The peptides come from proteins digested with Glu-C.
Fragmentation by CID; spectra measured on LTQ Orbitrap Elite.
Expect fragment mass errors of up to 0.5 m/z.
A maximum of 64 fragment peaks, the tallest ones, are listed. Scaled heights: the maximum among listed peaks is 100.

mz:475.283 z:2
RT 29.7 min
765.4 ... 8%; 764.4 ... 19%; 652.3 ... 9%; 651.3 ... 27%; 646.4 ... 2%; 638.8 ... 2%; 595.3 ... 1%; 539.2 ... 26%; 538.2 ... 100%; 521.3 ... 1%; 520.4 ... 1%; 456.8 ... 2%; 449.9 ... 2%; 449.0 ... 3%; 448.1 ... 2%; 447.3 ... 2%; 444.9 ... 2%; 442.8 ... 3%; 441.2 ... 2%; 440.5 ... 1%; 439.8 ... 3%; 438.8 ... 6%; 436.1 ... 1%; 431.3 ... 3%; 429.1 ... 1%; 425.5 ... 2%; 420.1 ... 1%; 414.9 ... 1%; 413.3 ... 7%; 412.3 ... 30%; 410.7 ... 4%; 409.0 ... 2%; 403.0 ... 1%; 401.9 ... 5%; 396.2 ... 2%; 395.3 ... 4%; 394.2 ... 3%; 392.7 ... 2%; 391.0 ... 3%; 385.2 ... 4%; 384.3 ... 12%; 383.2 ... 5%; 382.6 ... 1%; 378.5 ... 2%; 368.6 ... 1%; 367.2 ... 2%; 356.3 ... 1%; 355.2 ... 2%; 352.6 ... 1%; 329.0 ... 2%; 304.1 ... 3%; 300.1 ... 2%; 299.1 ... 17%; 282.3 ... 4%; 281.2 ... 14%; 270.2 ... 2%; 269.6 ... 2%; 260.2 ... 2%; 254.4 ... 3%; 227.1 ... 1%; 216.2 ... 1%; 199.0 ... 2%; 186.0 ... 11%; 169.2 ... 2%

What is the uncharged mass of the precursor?
Multiplying (m/z − 1.00728) by 2 gives a neutral mass of 948.551 Da.

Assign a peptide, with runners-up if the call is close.
GKIIPHRE
P(correct): 99%

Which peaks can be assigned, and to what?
{"b2": 186.0, "b3-H2O": 281.2, "b3": 299.1, "y2": 304.1, "a4": 384.3, "b4-H2O": 394.2, "b4-NH3": 395.3, "b4-NH3 M+1": 396.2, "b4": 412.3, "b4 M+1": 413.3, "y3": 441.2, "y4": 538.2, "y4 M+1": 539.2, "y5": 651.3, "y5 M+1": 652.3, "y6": 764.4, "y6 M+1": 765.4}